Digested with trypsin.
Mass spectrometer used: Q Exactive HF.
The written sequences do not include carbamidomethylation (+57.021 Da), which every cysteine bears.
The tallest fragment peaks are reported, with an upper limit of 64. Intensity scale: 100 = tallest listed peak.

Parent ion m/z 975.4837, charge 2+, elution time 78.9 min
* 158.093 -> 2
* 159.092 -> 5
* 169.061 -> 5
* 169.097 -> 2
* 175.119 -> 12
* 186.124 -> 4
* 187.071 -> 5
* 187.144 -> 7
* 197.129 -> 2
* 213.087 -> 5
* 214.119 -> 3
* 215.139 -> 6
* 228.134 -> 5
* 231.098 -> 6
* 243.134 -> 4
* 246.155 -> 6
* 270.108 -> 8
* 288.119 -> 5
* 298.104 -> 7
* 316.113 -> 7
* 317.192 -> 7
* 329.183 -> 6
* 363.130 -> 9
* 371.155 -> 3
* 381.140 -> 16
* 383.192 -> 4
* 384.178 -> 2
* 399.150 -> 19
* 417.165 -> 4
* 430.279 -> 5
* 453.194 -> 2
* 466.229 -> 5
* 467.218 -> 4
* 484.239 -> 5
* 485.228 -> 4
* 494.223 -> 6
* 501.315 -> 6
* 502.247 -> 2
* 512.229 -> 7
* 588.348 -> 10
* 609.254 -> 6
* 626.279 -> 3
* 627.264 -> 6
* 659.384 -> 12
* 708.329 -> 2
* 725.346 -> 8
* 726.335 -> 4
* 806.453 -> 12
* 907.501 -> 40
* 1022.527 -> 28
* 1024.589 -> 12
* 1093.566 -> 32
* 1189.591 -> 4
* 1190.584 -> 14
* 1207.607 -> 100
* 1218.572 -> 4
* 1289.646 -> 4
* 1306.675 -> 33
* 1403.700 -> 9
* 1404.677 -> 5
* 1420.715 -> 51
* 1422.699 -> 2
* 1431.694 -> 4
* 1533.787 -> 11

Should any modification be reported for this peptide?
No modifications to list.

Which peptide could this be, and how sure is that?
EGETLNVNADTFASALAAR (0.99)

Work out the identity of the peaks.
1207.607 [y12], 1420.715 [y14], 907.501 [y9], 1306.675 [y13], 1093.566 [y11], 1022.527 [y10], 399.150 [b4-H2O], 1190.584 [y12-NH3], 659.384 [y7], 806.453 [y8], 175.119 [y1], 1533.787 [y15], 588.348 [y6], 1403.700 [y14-NH3], 725.346 [b7-H2O], 187.144 [internal TL-CO], 298.104 [b3-H2O], 317.192 [y3], 512.229 [b5-H2O], 316.113 [b3], 627.264 [b6-NH3], 215.139 [internal TL], 231.098 [internal ET], 246.155 [y2], 329.183 [internal TLN], 501.315 [y5], 430.279 [y4], 169.061 [b2-H2O], 288.119 [a3], 228.134 [internal LN], 187.071 [b2], 213.087 [internal ET-H2O], 1289.646 [y13-NH3], 186.124 [internal NV-CO], 1189.591 [y12-H2O], 726.335 [b7-NH3], 417.165 [b4], 626.279 [b6-H2O], 214.119 [internal NV], 158.093 [y1-NH3], 197.129 [internal TL-H2O]

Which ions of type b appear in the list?
b2, b3 and b4.

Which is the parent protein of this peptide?
Acetylglutamate kinase (argB, A0A1I7NU68, Hyphomicrobium facile), residues 203 to 221.

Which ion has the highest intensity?
The ion y12 accounts for m/z 1207.607: the last 12 residues (NADTFASALAAR), charge 1+.